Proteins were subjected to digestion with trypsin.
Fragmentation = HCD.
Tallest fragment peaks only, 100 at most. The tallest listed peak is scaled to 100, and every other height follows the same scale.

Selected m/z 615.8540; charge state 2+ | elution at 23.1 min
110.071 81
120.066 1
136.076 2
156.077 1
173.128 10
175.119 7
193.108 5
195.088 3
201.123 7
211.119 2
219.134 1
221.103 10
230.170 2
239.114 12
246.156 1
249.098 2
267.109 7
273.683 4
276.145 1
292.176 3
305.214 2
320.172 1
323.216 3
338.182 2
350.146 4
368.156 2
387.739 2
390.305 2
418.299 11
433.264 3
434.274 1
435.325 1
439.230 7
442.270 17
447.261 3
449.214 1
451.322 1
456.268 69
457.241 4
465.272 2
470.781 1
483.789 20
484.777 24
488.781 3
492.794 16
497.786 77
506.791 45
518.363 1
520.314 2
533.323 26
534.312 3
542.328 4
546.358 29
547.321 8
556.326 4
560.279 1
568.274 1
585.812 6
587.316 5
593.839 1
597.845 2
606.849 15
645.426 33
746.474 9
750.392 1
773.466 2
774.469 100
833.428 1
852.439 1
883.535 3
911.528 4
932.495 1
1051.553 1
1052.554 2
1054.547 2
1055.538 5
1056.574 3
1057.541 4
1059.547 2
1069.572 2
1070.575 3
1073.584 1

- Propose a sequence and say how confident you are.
  [TMTpro]-LQVEHTVT
Assignment confidence: confident

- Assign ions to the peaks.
  110.071 H immonium, 120.066 y1, 201.123 y2-18, 211.119 internal HT-28, 219.134 y2, 221.103 internal HT-18, 239.114 internal HT, 249.098 internal EH-18, 267.109 internal EH, 305.214 cleaved tag, 320.172 internal HTV-18, 338.182 internal HTV, 350.146 internal EHT-18, 368.156 internal EHT, 390.305 a1, 418.299 b1, 439.230 y4-18, 447.261 b5-18^2, 456.268 b5^2, 457.241 y4, 497.786 b6-18^2, 506.791 b6^2, 518.363 a2, 546.358 b2, 547.321 b7-18^2, 556.326 b7^2, 568.274 y5-18, 606.849 prec-18^2, 645.426 b3, 746.474 a4, 774.469 b4, 883.535 a5, 911.528 b5